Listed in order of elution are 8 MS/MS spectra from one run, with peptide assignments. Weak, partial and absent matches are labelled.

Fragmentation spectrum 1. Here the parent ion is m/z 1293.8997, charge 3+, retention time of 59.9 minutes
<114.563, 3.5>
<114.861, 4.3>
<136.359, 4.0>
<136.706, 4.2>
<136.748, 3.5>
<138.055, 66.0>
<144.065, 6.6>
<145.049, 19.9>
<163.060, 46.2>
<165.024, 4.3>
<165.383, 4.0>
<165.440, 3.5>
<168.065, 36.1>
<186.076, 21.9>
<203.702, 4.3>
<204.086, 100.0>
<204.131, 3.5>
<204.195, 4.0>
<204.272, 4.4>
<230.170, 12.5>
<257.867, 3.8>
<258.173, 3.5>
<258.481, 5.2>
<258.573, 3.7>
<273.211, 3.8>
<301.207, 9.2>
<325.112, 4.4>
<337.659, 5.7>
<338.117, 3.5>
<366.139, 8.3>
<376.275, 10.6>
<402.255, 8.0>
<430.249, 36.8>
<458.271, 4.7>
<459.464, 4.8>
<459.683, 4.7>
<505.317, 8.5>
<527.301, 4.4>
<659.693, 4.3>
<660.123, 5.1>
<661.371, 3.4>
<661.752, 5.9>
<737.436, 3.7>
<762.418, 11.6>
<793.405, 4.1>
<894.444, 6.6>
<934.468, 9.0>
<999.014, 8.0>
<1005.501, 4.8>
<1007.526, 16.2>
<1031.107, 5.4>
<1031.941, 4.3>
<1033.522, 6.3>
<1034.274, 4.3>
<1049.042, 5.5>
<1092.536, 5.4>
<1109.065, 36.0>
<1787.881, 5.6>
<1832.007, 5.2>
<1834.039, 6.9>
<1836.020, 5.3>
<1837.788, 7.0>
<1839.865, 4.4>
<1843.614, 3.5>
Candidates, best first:
1. [+229.1629]-AEPPLN[+1864.6342]ASAGDQEEK[+229.1629] with an M+1 precursor | 0.90
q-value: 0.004
Fragment annotation: ox HexNAc fragment at 138.06, ox HexNAc fragment at 144.07, ox HexNAc-2H2O at 168.07, ox HexNAc-H2O at 186.08, ox HexNAc at 204.09, whole tag at 230.17, a1 at 273.21, b1 at 301.21, ox HexHexNAc at 366.14, y1 at 376.28, a2 at 402.26, b2 at 430.25, y2 at 505.32, b3 at 527.30, b5 at 737.44, y4 at 762.42, y6 at 934.47, y7 at 1005.50, Y0++ at 1007.53, y8 at 1092.54, Y1++ at 1109.07

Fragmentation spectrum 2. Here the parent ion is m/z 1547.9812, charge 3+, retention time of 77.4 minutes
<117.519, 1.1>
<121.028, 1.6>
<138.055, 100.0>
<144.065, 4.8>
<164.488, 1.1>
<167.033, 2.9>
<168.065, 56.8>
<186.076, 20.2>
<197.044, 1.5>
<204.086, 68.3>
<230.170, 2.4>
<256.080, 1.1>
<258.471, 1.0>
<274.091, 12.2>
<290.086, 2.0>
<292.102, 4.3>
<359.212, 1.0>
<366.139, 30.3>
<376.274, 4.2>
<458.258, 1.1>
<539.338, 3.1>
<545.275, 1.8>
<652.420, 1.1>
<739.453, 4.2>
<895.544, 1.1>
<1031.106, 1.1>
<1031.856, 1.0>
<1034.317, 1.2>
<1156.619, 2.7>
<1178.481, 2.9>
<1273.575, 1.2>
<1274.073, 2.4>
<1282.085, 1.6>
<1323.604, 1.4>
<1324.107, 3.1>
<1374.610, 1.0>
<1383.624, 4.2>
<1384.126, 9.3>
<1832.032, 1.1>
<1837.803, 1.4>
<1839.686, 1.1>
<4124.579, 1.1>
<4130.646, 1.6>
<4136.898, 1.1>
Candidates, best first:
1. [+229.1629]-EGETC[+57.0215]GAEDNDTC[+57.0215]GVSLYK[+229.1629] carrying about 2077 Da of N-glycan of unsettled composition, taking the precursor as the M+2 isotope peak | 0.90
Fragment annotation: ox HexNAc fragment at 138.06, ox HexNAc fragment at 144.07, ox HexNAc-2H2O at 168.07, ox HexNAc-H2O at 186.08, ox HexNAc at 204.09, whole tag at 230.17, b1 at 359.21, ox HexHexNAc at 366.14, y1 at 376.27, y2 at 539.34, b3 at 545.28, y3 at 652.42, y4 at 739.45, y6 at 895.54, y8 at 1156.62, b9 at 1178.48, Y0++ at 1282.09, Y1++ at 1383.62, Y1++ iso1 at 1384.13

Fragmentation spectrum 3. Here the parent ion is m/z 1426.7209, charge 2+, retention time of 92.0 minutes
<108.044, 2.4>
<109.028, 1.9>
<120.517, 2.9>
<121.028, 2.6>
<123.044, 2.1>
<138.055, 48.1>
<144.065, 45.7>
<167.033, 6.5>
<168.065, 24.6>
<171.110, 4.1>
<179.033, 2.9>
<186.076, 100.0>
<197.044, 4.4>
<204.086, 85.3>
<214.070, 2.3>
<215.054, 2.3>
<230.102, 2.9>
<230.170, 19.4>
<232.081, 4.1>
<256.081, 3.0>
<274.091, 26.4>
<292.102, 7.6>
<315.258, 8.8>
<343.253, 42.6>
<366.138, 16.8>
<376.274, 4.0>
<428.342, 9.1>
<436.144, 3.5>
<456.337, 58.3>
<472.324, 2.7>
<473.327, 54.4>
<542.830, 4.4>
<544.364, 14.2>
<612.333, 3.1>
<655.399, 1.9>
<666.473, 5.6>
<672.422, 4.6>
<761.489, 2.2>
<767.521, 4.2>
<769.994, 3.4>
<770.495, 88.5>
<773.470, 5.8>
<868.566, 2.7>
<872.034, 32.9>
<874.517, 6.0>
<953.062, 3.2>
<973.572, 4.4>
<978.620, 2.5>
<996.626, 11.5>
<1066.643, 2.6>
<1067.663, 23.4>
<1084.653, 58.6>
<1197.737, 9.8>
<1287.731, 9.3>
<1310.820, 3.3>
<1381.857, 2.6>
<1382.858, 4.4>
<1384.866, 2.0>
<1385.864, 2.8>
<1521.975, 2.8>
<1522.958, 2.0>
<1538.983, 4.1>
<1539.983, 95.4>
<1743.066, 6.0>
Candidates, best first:
1. [+229.1629]-LIPLTTQAPK[+229.1629] with O-linked sugar of composition HexNAc2Hex2NeuAc2 (+1312.455 Da) (unlocalised) | 0.90
Fragment annotation: ox HexNAc fragment at 138.06, ox HexNAc fragment at 144.07, ox HexNAc-2H2O at 168.07, ox HexNAc-H2O at 186.08, ox HexNAc at 204.09, whole tag at 230.17, ox NeuAc-H2O at 274.09, ox NeuAc at 292.10, a1 at 315.26, b1 at 343.25, ox HexHexNAc at 366.14, y1 at 376.27, a2 at 428.34, b2 at 456.34, y2 at 473.33, y8++ at 542.83, y3 at 544.36, PLTTQA internal at 612.33, y4-NH3 at 655.40, b4 at 666.47, y4 at 672.42, b5 at 767.52, Y0++ at 770.50, y5 at 773.47, b6 at 868.57, Y1++ at 872.03, y6 at 874.52, b7-H2O at 978.62, b7 at 996.63, y8-H2O at 1066.64, b8 at 1067.66, y8 at 1084.65, y9 at 1197.74, Y0 at 1539.98, Y1 at 1743.07

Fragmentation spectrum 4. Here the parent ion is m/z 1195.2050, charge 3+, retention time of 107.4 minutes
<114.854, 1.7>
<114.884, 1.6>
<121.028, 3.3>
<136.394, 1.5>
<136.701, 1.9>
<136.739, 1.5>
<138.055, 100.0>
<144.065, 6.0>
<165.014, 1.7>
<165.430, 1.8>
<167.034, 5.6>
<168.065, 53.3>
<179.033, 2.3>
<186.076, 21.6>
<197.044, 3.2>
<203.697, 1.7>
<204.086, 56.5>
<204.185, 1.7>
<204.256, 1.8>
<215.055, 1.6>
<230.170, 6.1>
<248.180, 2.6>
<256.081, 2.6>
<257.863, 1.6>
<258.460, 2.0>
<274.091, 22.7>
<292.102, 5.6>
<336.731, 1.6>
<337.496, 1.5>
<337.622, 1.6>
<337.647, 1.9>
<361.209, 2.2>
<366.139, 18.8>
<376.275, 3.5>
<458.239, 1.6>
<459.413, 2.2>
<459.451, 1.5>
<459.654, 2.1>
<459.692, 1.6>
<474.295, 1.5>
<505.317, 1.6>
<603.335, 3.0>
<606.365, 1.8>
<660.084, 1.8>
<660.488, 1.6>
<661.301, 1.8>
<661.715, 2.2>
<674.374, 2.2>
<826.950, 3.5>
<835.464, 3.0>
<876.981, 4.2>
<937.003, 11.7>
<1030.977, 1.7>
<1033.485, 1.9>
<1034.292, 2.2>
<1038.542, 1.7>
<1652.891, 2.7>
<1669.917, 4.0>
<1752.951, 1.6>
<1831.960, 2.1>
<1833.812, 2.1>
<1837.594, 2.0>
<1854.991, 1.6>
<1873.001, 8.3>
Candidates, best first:
1. [+229.1629]-MLEAYN[+1913.6770]LTEK[+229.1629] | 0.90
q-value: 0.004
Fragment annotation: ox HexNAc fragment at 138.06, ox HexNAc fragment at 144.07, ox HexNAc-2H2O at 168.07, ox HexNAc-H2O at 186.08, ox HexNAc at 204.09, whole tag at 230.17, ox NeuAc-H2O at 274.09, ox NeuAc at 292.10, b1 at 361.21, ox HexHexNAc at 366.14, y1 at 376.28, b2 at 474.30, y2 at 505.32, b3 at 603.34, y3 at 606.37, b4 at 674.37, Y0++ at 835.46, Y1++ at 937.00, Y2++ at 1038.54, Y0 at 1669.92, Y1 at 1873.00

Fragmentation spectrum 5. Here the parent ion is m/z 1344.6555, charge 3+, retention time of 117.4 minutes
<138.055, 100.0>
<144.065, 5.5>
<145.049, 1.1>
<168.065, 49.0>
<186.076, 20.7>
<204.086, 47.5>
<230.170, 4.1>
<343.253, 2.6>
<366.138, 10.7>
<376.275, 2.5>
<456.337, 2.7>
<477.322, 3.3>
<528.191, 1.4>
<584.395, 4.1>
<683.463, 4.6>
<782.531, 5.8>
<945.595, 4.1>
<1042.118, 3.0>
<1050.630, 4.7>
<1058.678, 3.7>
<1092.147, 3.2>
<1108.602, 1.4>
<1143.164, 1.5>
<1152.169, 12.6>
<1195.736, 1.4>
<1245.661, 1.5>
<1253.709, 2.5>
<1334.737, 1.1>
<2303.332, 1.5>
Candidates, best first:
1. [+229.1629]-LLQVVYLHSNNITK[+229.1629] plus an N-glycan near 1931 Da; its composition is open, taking the precursor as the M+1 isotope peak | 0.90
Fragment annotation: ox HexNAc fragment at 138.06, ox HexNAc fragment at 144.07, ox HexNAc-2H2O at 168.07, ox HexNAc-H2O at 186.08, ox HexNAc at 204.09, whole tag at 230.17, b1 at 343.25, ox HexHexNAc at 366.14, y1 at 376.28, b2 at 456.34, y2 at 477.32, ox Hex2HexNAc at 528.19, b3 at 584.40, b4 at 683.46, b5 at 782.53, b6 at 945.60, Y0++ at 1050.63, b7 at 1058.68, Y1++ at 1152.17, b8 at 1195.74, Y2++ at 1253.71, Y3++ at 1334.74, Y1 at 2303.33

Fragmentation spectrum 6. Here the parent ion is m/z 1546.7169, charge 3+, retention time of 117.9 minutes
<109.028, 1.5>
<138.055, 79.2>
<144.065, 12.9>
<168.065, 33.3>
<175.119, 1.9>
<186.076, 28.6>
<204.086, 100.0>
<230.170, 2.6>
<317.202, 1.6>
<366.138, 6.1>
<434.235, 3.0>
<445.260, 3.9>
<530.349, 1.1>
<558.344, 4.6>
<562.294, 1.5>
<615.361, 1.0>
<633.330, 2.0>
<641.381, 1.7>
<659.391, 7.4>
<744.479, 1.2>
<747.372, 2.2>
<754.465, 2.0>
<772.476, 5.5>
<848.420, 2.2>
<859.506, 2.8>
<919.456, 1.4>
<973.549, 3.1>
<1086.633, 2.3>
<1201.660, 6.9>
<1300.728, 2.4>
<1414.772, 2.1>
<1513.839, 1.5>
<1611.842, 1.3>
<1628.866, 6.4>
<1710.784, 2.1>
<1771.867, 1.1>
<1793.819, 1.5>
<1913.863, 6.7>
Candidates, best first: unknown

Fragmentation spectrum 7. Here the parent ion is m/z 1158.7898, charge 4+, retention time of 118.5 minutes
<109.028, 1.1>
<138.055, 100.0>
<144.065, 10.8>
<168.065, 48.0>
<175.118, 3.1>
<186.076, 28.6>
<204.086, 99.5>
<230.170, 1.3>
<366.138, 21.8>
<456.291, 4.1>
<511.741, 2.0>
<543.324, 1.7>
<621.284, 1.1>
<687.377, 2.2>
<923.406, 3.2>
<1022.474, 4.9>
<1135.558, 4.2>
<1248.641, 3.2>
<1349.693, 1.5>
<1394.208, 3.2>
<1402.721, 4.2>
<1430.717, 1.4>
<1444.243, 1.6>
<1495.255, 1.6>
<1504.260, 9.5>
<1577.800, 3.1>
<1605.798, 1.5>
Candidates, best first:
1. [+229.1629]-GC[+57.0215]SSSTNVLLTLDNNVVN[+1825.6610]GSSPAIR with an M+2 precursor | 0.90
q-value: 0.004
Fragment annotation: ox HexNAc fragment at 138.06, ox HexNAc fragment at 144.07, ox HexNAc-2H2O at 168.07, y1 at 175.12, ox HexNAc-H2O at 186.08, ox HexNAc at 204.09, whole tag at 230.17, ox HexHexNAc at 366.14, y4 at 456.29, y5 at 543.32, b4 at 621.28, y7 at 687.38, b7 at 923.41, b8 at 1022.47, b9 at 1135.56, b10 at 1248.64, b11 at 1349.69, Y0++ at 1402.72, Y1++ at 1504.26, b13 at 1577.80, Y2++ at 1605.80

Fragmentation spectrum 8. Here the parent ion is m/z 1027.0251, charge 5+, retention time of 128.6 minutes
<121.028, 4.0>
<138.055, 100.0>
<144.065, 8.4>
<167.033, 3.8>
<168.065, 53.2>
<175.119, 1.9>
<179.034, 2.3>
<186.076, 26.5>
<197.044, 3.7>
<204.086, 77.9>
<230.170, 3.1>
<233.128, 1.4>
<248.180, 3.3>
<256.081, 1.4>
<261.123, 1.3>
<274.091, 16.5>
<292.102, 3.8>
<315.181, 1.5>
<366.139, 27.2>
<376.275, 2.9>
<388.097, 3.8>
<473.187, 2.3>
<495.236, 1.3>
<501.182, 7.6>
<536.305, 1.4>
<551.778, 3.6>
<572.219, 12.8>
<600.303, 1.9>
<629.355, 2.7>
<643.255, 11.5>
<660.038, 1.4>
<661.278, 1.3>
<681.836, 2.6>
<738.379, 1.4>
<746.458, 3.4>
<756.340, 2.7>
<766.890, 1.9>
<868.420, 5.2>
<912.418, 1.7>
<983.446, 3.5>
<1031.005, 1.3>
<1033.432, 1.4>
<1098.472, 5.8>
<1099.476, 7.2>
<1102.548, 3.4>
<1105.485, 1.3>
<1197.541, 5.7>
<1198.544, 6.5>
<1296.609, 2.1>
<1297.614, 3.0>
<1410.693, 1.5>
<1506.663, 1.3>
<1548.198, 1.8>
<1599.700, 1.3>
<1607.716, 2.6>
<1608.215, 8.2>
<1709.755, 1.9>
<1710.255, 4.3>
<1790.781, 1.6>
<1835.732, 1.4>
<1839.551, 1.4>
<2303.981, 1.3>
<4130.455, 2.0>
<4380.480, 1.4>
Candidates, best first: unidentified

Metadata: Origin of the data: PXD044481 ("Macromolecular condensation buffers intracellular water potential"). The sample was sourced from Mus musculus. Sample details: material: primary lung fibroblasts; tmt channels: control, hypoosmotic, hyperosmotic, low temperature, high temperature (duplicates) mixed in one run. The proteins were cleaved with trypsin. The fragmentation method was HCD, and the measurements were made on Q Exactive.